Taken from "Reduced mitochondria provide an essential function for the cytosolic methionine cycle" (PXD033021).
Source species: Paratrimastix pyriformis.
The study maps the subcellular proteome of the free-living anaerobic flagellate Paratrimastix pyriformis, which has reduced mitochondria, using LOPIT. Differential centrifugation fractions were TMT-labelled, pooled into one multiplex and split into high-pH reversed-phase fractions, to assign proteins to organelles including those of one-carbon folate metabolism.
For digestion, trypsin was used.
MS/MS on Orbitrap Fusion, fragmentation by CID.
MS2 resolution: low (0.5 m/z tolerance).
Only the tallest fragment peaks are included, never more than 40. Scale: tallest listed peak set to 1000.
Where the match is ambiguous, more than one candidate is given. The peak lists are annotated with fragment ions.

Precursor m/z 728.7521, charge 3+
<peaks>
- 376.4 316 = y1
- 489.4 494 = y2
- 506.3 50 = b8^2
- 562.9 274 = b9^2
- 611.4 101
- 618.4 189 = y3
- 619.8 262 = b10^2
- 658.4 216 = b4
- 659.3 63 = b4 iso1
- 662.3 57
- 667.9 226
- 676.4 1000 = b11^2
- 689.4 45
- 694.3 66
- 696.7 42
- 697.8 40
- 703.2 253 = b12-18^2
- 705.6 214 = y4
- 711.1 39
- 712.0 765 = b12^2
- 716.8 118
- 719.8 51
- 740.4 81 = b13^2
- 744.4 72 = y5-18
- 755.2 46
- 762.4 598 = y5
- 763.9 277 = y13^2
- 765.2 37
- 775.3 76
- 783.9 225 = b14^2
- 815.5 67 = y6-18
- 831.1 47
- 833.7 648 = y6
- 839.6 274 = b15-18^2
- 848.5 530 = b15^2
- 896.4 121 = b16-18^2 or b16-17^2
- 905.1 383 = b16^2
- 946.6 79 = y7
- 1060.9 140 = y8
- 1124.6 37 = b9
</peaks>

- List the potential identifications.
  - NDAK(+229.16)PAGQINIAGSEIK(+229.16): near certain, 99%

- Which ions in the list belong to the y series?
  y1, y2, y3, y4, y5, y6, y7, y8 and y13.

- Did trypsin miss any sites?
  None present.

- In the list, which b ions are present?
  b4, b8, b9, b10, b11, b12, b13, b14, b15 and b16.

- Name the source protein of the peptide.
  Dual adapter for phosphotyrosine and 3-phosphotyrosine and 3-phosphoinositide (PAPYR_9244, A0ABQ8UCJ1), residues 255 to 271.